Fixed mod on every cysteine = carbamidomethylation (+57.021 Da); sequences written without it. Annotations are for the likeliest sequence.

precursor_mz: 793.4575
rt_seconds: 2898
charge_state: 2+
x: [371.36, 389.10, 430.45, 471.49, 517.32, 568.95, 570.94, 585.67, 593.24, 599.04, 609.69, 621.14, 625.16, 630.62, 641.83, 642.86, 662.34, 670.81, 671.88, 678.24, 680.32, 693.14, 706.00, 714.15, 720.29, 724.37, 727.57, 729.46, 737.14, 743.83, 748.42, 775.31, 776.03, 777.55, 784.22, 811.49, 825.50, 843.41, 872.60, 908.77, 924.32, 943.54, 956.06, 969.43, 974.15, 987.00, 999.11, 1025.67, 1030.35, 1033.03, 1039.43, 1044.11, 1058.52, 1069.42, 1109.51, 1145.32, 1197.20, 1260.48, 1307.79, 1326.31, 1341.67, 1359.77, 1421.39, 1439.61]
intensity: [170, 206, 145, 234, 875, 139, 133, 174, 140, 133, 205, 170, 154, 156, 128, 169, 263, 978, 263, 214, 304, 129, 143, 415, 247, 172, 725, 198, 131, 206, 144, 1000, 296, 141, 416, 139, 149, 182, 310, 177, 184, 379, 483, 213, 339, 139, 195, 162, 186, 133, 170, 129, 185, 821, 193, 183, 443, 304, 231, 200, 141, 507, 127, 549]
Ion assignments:
389.10 y3
517.32 y4
625.16 b6-H2O
680.32 y12++
714.15 b7
784.22 prec-H2O++
843.41 b8
872.60 y7
943.54 y8
1069.42 b10
1145.32 y10
1260.48 y11
1359.77 y12
1439.61 b13
Peptide call: LIVDTTAELIQELK
Certainty: 99%
Modified residues: none
Formula: C71H124N16O24
Calculated monoisotopic mass: 1584.8974 Da
Matched intensity: 32%
Bonds covered: 9 of 13
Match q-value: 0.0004
Species: Anaerotignum neopropionicum

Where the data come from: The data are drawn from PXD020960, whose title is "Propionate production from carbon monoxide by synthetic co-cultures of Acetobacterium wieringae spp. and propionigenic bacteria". Organisms in this study: Acetobacterium wieringae and Anaerotignum neopropionicum DSM 3847. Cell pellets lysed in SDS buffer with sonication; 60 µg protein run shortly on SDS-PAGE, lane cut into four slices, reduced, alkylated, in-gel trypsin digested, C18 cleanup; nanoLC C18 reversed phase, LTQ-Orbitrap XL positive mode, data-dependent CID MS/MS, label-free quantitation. Recorded for this sample: strain: Acetobacterium wieringae strain JM + Anaerotignum neopropionicum DSM 3847; material: cell pellet; treatment: carbon monoxide with 20 mM acetate; medium: basal medium with 1 mM formate, 0.1 g/L yeast extract, 20 mM acetate, CO/N2/CO2 (50:30:20) headspace; time: day 15; extract: SDS lysate, in-gel trypsin digest; fraction: gel slice 1. The protein sample was treated with trypsin for digestion. Fragmentation by CID. Fragment masses are of low resolution, good to about 0.5 m/z.